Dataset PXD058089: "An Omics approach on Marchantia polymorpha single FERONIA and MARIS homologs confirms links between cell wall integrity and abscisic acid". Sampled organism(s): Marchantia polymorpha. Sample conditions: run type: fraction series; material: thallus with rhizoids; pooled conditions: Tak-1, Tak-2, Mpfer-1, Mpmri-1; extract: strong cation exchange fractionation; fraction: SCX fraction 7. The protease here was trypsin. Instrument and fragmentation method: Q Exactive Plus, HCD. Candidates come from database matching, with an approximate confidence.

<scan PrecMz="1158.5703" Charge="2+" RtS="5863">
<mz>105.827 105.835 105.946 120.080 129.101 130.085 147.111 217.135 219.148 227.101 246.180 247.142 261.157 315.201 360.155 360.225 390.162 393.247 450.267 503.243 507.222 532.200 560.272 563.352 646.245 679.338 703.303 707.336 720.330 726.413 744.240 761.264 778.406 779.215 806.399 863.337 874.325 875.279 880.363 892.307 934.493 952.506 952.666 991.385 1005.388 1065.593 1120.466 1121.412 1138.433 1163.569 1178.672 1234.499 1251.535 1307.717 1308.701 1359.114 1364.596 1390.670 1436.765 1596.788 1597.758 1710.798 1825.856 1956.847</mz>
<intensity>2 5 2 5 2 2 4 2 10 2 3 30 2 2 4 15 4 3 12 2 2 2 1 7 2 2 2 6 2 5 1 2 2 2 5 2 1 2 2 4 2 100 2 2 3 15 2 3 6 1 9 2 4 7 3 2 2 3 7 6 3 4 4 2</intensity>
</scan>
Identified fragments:
- y1 +K, 147.111
- y2 +V, 246.180
- y3 +F, 393.247
- y4 +G, 450.267
- y5 +L, 563.352
- y6 +Y, 726.413
- y8 +PE, 952.506
- y9 +I, 1065.593
- y10 +L, 1178.672
- y11 +E, 1307.717
- y12 +E, 1436.765
- y13 +C[Carbamidomethyl], 1596.788
- y15 +DN, 1825.856
- b2 +VF, 247.142
- b3 +I, 360.225
- b6 +MDN, 720.330
- b7 +C[Carbamidomethyl], 880.363
- b10 +EEL, 1251.535
- y1-H2O, 129.101
- y1-NH3, 130.085
- y8-H2O, 934.493
- b6-NH3, 703.303
- b7-NH3, 863.337
- b8-H2O, 991.385
- b9-NH3, 1121.412
- b10-NH3, 1234.499
- a2, 219.148
- internal PE, 227.101
- internal FI, 261.157
- internal IMD, 360.155
- internal PEY, 390.162
- internal IPEY, 503.243
- internal FIMD, 507.222
- internal C[Carbamidomethyl]EEL, 532.200
- internal PEYLG, 560.272
- internal PEYLGF, 707.336
- imm(F), 120.080
Peptide matches:
* VFIMDNC[Carbamidomethyl]EELIPEYLGFVK [0.99]
PTMs: carbamidomethylation on C7
Molecular formula: C107H162N22O31S2
Theoretical neutral mass: 2315.1218 Da
Precursor error: +1.8 ppm
Residues the ladder does not order: V1-F2, D5-N6, P12-E13